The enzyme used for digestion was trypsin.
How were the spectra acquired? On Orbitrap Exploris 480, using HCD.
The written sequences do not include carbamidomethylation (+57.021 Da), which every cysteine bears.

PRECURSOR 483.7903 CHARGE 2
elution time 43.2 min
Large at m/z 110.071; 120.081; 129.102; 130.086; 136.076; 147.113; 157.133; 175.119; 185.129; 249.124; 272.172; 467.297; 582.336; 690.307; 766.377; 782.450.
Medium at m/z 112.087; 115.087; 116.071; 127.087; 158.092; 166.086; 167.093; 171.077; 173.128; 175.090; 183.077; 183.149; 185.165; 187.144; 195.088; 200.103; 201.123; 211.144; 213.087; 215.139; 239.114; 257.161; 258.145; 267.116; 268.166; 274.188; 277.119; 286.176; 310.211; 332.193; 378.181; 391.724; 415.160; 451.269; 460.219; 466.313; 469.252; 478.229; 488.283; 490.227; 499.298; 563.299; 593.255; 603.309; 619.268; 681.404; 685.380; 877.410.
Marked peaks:
147.113 → y1
332.193 → y4
469.252 → y5
582.336 → y6
681.404 → y7
782.450 → y8
185.129 → b2
286.176 → b3
129.102 → y1-H2O
130.086 → y1-NH3
268.166 → b3-H2O
157.133 → a2
451.269 → TVLH internal
110.071 → imm H
Matches:
  ALTVLHAGGK | 99%
Modifications: none | Monoisotopic mass: 965.5658 Da | Intensity explained: 34% | Cleavages seen: 6 of 9 | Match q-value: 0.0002 | Taxon: Dehalobacter restrictus | Observed mass: 965.566 Da